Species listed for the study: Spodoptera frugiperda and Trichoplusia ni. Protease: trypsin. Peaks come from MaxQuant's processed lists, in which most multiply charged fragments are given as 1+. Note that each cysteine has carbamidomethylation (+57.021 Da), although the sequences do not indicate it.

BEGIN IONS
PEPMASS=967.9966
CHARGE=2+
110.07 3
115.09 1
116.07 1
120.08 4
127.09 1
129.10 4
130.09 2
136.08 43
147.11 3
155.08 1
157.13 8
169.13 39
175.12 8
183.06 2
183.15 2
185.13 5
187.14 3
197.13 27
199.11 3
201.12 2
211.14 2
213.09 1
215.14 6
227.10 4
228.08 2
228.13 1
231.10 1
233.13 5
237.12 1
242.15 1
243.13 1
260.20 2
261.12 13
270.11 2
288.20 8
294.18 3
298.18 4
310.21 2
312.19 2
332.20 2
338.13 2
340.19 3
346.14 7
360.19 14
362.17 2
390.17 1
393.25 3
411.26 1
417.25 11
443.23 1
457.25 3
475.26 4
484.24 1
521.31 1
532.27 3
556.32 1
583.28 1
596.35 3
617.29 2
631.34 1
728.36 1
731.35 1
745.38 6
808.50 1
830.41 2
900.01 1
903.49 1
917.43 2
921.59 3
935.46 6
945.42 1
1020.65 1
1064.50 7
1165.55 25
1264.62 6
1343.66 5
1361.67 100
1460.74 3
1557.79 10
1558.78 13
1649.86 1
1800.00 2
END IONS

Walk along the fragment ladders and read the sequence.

The precursor is at m/z 967.9966, its charge is 2+, and its neutral mass is 1933.979 Da.

Take water plus a proton (19.018) as the start and read the y series from the C-terminus:
y1 175.12: +156.10 = R
y2 288.20: +113.08 = L/I
y3 417.25: +129.05 = E
y4 532.27: +115.02 = D
y5 631.34: +99.07 = V
y6 745.38: +114.04 = N
y7 935.46: +190.08 = W(+3.99)
y8 1064.50: +129.04 = E
y9 1165.55: +101.05 = T
y10 1264.62: +99.07 = V
y11 1361.67: +97.05 = P
y12 1460.74: +99.07 = V
y13 1557.79: +97.05 = P
What remains between the final y ion and the whole peptide (MH+)? 377.20 = unidentified residues

b ladder as read from the N-terminus, with a proton (1.007) as the base:
b2 215.14: +214.13 = a mass that would fit L/I + T
b4 475.26: +260.12 = a mass that would fit L/I + M(+15.99), or P + Y

Given the precursor mass, the b ion at 215.14 and the y ion at 1557.79 break bonds that are 163.06 apart: Y

Reading, N- to C-terminus: [214.13]YPVPVTEW(+3.99)NVDELR (unresolved stretches are given as masses). L stands for leucine or isoleucine, which have the same mass.

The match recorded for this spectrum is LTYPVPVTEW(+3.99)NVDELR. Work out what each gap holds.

- LT: calculated 214.132, observed 214.13
The whole peptide comes to 1933.979 Da, against 1933.979 measured.

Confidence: 0.90
Explained peaks: y11 1361.67 | Imm-Y 136.08 | b2-18 197.13 | y9 1165.55 | b3-18 360.19 | YP internal 261.12 | y13 13C 1558.78 | y3 417.25 | y13 1557.79 | y1 175.12 | y2 288.20 | y8 1064.50 | y7 935.46 | b2 215.14 | y10 1264.62 | y6 745.38 | YP-28 internal 233.13 | y11-18 1343.66 | b4 475.26 | PVT internal 298.18 | PVPV internal 393.25 | a2 187.14 | y12 1460.74 | y4 532.27 | PVP internal 294.18 | b4-18 457.25 | TYP internal 362.17 | PVTEW(+3.99) internal 617.29 | VT internal 201.12 | y6-17 728.36 | b5-18 556.32 | TE internal 231.10 | TE-18 internal 213.09 | y9^2+ 583.28 | EL internal 243.13 | y5 631.34